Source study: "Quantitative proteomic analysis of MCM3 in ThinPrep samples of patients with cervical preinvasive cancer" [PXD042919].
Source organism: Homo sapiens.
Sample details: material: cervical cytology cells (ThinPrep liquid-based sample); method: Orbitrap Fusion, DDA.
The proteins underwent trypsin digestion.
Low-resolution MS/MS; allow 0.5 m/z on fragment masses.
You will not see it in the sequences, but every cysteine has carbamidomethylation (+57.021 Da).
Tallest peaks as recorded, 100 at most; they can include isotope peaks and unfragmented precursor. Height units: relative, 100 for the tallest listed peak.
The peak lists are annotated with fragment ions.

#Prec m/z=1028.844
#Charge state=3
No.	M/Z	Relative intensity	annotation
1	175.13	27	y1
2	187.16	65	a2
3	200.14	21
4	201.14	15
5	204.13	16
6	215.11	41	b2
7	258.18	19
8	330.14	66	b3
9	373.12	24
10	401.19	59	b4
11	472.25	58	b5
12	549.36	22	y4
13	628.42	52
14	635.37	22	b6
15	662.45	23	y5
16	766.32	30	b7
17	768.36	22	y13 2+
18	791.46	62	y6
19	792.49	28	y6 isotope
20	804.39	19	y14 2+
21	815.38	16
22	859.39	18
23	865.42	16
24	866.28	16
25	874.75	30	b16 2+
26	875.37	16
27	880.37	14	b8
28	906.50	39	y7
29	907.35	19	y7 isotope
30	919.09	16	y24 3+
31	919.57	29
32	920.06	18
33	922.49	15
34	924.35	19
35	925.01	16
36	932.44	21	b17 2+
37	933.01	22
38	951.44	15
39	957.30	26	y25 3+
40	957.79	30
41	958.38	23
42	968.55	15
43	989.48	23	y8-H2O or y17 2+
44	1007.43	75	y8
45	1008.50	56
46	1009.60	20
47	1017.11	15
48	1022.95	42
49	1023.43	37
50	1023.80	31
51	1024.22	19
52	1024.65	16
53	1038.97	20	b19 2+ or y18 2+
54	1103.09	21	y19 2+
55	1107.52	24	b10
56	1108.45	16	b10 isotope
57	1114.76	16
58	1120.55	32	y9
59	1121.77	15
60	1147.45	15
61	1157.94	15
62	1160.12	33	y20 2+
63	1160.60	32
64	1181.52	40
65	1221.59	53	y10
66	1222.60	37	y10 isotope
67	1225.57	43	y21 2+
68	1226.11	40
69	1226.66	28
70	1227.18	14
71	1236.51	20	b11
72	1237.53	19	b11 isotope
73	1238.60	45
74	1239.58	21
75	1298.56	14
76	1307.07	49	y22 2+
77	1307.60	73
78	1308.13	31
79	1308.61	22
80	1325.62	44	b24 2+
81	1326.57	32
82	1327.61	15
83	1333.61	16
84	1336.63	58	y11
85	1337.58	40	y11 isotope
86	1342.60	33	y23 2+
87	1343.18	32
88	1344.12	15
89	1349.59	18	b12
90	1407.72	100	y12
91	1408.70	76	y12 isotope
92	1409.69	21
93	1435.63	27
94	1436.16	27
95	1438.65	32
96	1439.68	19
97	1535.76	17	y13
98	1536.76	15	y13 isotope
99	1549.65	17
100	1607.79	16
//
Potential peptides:
* DVDAAYMNKVELQAKADTLTDEINFLR via the M+1 peak	strong, 90%
Formula: C134H215N35O46S
Calculated monoisotopic mass: 3082.5281 Da
Backbone bonds with an ion: 23 of 26
Order taken from the database: D1-V2, K9-V10, F25-L26